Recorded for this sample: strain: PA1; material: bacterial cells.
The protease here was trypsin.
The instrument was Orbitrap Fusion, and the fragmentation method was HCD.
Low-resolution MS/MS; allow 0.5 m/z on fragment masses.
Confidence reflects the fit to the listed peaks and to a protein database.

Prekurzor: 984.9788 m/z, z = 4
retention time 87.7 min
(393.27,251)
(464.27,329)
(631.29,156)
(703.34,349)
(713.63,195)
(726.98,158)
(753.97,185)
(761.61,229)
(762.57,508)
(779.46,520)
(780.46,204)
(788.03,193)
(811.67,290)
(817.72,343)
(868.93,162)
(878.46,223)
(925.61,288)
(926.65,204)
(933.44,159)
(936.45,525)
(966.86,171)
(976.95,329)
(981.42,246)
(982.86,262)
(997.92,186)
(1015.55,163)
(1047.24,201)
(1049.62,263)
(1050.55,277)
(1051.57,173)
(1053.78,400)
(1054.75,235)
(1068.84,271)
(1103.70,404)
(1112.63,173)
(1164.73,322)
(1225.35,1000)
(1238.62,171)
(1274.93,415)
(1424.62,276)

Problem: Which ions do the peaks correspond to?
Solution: 393.27 [y3 +SMR]; 464.27 [y4 +A]; 779.46 [y7 +SEV]; 878.46 [y8 +V]; 1049.62 [y10 +GN]; 631.29 [b12(2+)]; 1424.62 [b13 +Y]; 762.57 [b14(2+) +V]; 868.93 [b16(2+) +VN]; 703.34 [b20(3+)]; 1103.70 [b21(2+) +V]; 1225.35 [b23(2+) +QD]; 1274.93 [b24(2+) +V]; 982.86 [b28(3+)]; 1053.78 [b30(3+) or b20(2+)]; 780.46 [y7 isotope]

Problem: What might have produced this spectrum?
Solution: {"VSNKDGDDSEVDYVVNAGNKVQDVLLNGNVSEVASMR": "near certain"}